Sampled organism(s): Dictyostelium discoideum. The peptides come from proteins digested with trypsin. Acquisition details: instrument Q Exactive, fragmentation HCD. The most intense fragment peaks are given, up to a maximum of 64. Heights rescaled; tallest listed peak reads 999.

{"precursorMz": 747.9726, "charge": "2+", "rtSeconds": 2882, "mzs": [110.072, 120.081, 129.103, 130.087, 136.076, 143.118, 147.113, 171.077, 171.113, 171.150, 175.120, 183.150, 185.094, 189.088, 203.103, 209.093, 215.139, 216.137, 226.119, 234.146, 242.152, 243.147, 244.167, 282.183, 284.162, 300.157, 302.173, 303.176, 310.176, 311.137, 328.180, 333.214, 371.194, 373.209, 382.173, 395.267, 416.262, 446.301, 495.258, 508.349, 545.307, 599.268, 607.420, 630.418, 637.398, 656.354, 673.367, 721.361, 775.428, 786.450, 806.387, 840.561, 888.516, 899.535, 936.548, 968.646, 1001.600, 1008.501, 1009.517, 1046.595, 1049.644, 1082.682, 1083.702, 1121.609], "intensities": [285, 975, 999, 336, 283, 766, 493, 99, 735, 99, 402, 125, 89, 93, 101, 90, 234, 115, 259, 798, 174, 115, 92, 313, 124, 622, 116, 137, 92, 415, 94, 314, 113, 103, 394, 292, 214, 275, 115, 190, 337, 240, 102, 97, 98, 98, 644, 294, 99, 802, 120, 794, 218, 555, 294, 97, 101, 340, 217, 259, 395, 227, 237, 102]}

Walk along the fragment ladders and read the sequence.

Converting the precursor at m/z 747.9726 (2+) to neutral mass gives 1493.931 Da.

y ions, from the C-terminus, starting at water plus a proton (19.018):
y1 147.113: +128.095 = K
y2 234.146: +87.033 = S
y3 333.214: +99.068 = V
y4 446.301: +113.087 = L/I
y6 630.418: +184.117 = tentatively A + L/I, order unknown
y8 840.561: +210.143 = tentatively L/I + P, order unknown
y9 968.646: +128.085 = K
y10 1082.682: +114.036 = N
MH+ exceeds the last y ion by 412.26, corresponding to a gap that this step does not resolve

Reading from the N-terminal end, the b series starts at a proton (1.007):
b2 171.113: +170.106 = tentatively A + V, or G + L/I, order unknown
b3 300.157: +129.044 = E
b 936.548: +636.391 = a gap that this step does not resolve
b 1049.644: +113.096 = L/I

Joining the ladders at b 300.157 and y 1082.682: 113.11 = L/I
Joining the ladders at b 936.548 and y 630.418: 71.02 = A

These steps get as far as [170.106 Da]ELNK[210.143 Da]ALLVSK, leaving the gaps open. I and L are not distinguished.

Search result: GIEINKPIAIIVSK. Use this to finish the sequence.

- GI: calculated 170.106, observed 170.106
- PI: calculated 210.137, observed 210.143
The whole peptide comes to 1493.918 Da, against 1493.931 measured.

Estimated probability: 0.99
Fragment ions:
147.113: y1
234.146: y2
333.214: y3
446.301: y4
630.418: y6
840.561: y8
968.646: y9
1082.682: y10
171.113: b2
300.157: b3
936.548: b9
1049.644: b10
129.103: y1-H2O
130.087: y1-NH3
216.137: y2-H2O
143.118: a2
282.183: PIA internal
395.267: PIAI internal
508.349: PIAII internal
607.420: PIAIIV internal
Likely interfering peptide: ESMVAHQTQNAFLLQEIQR, 3+, precursor 748.38. Ions: y1 175.120, y2 303.176, y3 416.262, y4 545.307, y5 673.367, y6 786.450, y7 899.535, y8 1046.595